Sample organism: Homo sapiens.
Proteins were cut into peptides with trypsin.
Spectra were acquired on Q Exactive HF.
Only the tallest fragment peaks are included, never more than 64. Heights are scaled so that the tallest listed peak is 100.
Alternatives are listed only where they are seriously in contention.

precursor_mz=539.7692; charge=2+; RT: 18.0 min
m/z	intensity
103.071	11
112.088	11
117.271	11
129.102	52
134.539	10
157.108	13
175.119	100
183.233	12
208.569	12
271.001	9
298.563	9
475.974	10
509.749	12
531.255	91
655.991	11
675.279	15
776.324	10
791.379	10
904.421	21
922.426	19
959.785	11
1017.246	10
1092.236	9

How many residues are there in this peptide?
8 amino acid residues.

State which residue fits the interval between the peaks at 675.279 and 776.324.
The gap comes to 101.045. The residue that fits is threonine (T), residue mass 101.048.

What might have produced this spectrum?
RMEEETKR (99%)

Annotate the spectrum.
175.119	y1 +R
791.379	y6
922.426	y7 +M
675.279	b5
776.324	b6 +T
904.421	b7 +K
157.108	y1-H2O
531.255	p-NH3++
112.088	imm(R-NH3)

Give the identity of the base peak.
m/z 175.119 is labelled y1, which refers to the last residue (R), charge 1+.

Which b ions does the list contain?
b5, b6 and b7.

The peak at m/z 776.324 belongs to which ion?
The peak at m/z 776.324 is assigned to b6, which represents the first 6 residues (RMEEET), charge 1+.

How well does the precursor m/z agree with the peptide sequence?
Since the calculated m/z is 539.7691, the error works out to +0.1 ppm.